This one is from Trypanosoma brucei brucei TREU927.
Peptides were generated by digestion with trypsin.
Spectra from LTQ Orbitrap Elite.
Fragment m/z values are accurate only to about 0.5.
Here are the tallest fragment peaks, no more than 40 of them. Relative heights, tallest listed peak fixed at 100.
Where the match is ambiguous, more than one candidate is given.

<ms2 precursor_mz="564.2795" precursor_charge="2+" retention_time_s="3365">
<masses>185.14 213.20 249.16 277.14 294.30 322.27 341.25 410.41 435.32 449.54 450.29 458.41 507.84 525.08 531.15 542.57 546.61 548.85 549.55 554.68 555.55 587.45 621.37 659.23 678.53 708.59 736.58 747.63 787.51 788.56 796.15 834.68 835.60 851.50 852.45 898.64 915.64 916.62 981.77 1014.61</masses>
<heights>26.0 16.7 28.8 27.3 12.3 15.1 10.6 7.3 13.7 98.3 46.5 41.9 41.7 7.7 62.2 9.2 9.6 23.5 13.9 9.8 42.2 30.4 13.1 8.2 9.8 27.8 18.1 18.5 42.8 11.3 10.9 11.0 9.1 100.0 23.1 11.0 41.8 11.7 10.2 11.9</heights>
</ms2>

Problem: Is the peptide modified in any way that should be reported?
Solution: Nope.

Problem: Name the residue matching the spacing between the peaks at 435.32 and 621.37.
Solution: Observed 186.05, residue mass 186.08, matched to tryptophan (W).

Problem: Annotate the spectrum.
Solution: y2 322.27, y3 435.32, y4 621.37, y5 736.58, y6 851.50, y7 1014.61, y7^2 507.84, b2 277.14, a2 249.16, parent-H2O^2 555.55, y6 13C 852.45

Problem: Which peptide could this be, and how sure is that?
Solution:
1. IYDDWLFR (prob. 0.99)